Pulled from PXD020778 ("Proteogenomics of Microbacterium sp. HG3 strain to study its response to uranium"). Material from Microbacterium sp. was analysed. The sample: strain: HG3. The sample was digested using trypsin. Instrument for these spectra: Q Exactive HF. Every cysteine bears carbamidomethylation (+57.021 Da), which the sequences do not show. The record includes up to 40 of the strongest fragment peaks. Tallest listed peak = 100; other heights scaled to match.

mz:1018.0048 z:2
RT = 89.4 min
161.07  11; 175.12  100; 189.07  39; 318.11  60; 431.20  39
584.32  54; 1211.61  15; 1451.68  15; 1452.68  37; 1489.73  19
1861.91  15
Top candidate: GMEIVYDTASLRDYFVR - 90%
Modifications: none
Chemical formula: C91H139N23O28S
Calculated mass: 2033.9881 Da
Error: +3.4 ppm
Share of listed intensity explained: 79%
Stretches of unproven order: G1-M2, V5-D13, Y14-V16
Ion assignments:
a2	161.07
y1	175.12
b2	189.07
b3	318.11
b4	431.20
y4	584.32
b13	1451.68